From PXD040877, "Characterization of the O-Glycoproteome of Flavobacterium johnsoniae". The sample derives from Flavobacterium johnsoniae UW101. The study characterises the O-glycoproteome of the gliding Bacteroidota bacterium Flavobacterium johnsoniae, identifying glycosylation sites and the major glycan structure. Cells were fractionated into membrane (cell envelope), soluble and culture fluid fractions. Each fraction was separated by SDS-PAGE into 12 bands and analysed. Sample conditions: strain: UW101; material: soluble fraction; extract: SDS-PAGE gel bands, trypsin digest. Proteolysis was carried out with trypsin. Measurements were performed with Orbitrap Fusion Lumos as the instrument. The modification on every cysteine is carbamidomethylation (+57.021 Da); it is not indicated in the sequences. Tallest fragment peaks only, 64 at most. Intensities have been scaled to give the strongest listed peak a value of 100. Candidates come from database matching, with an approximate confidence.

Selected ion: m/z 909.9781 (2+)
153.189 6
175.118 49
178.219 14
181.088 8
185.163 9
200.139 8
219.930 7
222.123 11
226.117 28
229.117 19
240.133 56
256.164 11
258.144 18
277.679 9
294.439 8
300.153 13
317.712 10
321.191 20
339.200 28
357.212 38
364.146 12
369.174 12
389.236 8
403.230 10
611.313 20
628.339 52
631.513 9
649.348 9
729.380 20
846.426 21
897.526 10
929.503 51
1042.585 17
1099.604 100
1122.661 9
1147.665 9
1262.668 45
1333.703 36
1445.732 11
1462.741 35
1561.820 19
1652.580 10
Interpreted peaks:
175.118	y1
226.117	PQ internal
229.117	VE internal
240.133	b2-H2O
258.144	b2
300.153	VEA internal
339.200	b3-H2O
357.212	b3
364.146	EAY internal
403.230	y3
611.313	y5-NH3
628.339	y5
729.380	y6
929.503	y8
1042.585	y9
1099.604	y10
1262.668	y11
1333.703	y12
1445.732	y13-NH3
1462.741	y13
1561.820	y14
Best match: EKVEAYGLSITPQIDR
Match probability: 0.99
Theoretical neutral mass: 1817.9523 Da; Protein match: Glyoxalase/bleomycin resistance protein/dioxygenase (Fjoh_4183, A5FC80); Protein positions: 238-253